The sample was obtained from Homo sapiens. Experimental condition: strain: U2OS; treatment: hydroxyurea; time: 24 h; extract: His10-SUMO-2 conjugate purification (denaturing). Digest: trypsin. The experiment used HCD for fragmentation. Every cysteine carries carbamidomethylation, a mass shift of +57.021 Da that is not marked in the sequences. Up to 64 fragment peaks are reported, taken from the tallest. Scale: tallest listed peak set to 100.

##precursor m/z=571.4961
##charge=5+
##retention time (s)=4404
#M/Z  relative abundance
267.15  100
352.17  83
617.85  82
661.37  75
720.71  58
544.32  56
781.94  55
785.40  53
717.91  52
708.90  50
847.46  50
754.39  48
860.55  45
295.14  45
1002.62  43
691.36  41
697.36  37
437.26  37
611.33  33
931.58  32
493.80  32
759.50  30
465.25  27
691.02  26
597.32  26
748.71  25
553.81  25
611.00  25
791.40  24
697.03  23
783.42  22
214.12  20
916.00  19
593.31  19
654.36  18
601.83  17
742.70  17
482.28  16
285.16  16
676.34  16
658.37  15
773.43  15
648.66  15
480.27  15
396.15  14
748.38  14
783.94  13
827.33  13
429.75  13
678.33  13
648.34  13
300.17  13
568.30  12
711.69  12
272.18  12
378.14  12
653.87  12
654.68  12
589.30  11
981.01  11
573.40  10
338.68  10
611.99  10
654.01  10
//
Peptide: FFGLQTAEEHMQLSFTNVVRQSRK 99%
Modified residues: none
Chemical formula: C126H197N37O37S
Error: +1.7 ppm
Share of listed intensity explained: 57%
Species: Homo sapiens
Residues whose order the peaks leave open: N17-K24
Ions assigned:
int. NV 214.12
a2 267.15
b2 295.14
b3 352.17
int. EEH-H2O 378.14
int. EEH 396.15
a4 437.26
b4 465.25
y8^2 493.80
y9^2 544.32
b5 593.31
y15^3 611.00
y15^3 M+1 611.33
y10^2 617.85
y16^3 654.01
y11^2 661.37
b6-H2O 676.34
y17^3 697.03
y17^3 M+1 697.36
y12^2 717.91
y18^3 720.71
y19^3 754.39
y13-NH3^2 773.43
y13^2 781.94
y14^2 847.46
y15^2 916.00